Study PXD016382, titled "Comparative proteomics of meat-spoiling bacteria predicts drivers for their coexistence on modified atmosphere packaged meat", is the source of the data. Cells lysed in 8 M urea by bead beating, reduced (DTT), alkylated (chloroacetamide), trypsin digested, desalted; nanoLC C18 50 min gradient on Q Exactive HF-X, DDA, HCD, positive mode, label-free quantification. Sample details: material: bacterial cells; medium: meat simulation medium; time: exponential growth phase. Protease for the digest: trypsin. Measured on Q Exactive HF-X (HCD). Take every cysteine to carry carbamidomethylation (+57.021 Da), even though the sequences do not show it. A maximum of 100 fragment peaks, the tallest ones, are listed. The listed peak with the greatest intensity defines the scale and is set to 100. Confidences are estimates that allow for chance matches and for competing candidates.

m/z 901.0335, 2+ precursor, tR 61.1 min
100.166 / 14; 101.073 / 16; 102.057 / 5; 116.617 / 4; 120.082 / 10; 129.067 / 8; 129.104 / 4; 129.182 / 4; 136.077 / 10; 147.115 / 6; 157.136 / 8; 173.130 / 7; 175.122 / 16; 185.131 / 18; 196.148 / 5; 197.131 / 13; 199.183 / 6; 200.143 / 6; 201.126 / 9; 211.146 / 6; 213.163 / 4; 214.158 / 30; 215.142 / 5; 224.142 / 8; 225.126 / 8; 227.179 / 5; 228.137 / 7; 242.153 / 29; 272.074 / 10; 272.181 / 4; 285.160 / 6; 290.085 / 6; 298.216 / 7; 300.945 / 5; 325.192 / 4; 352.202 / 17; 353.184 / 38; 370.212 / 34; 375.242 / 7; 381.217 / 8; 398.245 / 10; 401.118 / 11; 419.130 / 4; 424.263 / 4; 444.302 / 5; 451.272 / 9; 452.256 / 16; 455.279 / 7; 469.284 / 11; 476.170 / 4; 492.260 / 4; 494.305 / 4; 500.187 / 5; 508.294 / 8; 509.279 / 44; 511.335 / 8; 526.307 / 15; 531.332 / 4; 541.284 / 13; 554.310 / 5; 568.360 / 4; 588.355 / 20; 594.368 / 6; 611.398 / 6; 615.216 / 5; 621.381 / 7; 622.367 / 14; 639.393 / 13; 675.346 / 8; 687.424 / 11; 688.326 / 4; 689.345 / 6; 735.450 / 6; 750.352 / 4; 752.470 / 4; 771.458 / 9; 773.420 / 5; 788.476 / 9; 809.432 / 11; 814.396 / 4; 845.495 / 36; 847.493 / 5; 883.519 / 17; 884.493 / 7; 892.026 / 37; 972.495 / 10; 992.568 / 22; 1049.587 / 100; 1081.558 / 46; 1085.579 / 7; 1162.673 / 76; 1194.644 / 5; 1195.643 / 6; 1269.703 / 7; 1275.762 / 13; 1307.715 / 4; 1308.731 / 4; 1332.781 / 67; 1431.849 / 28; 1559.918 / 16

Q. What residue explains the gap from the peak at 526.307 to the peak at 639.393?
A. The spacing comes out at 113.086. That corresponds to leucine or isoleucine (L/I), residue mass 113.084.

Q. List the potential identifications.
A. QIQVGILGFGTVGSGVIR - 0.99

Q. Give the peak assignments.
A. 101.073 is a(1), 120.082 is imm F, 173.130 is int(TV-28), 175.122 is y(1), 199.183 is int(IL-28), 200.143 is int(QV-28), 201.126 is int(TV), 213.163 is int(VI), 214.158 is a(2), 224.142 is b(2)-18, 225.126 is b(2)-17, 227.179 is int(IL), 228.137 is int(QV), 242.153 is b(2), 285.160 is int(QVG), 352.202 is b(3)-18, 353.184 is b(3)-17, 370.212 is b(3), 398.245 is int(IQVG), 444.302 is y(4), 451.272 is b(4)-18, 452.256 is b(4)-17, 469.284 is b(4), 508.294 is b(5)-18, 509.279 is b(5)-17, 526.307 is b(5), 531.332 is y(5), 588.355 is y(6), 611.398 is a(6), 621.381 is b(6)-18, 622.367 is b(6)-17, 639.393 is b(6), 687.424 is y(7), 735.450 is b(7)-17, 752.470 is b(7), 771.458 is y(16)-18^2, 788.476 is y(8), 845.495 is y(9), 892.026 is parent-18^2, 992.568 is y(10), 1049.587 is y(11), 1162.673 is y(12), 1275.762 is y(13), 1332.781 is y(14), 1431.849 is y(15), 1559.918 is y(16)

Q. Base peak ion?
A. m/z 1049.587 corresponds to y(11), i.e. the last 11 residues (GFGTVGSGVIR), charge 1+.

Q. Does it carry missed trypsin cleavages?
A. Zero.

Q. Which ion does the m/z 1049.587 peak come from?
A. The signal at m/z 1049.587 is annotated y(11): the last 11 residues (GFGTVGSGVIR), charge 1+.

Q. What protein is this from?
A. Homoserine dehydrogenase (MX635_10805, A0AAW8RD06, Carnobacterium divergens), residues 4 to 21 (shared; other genes: 2).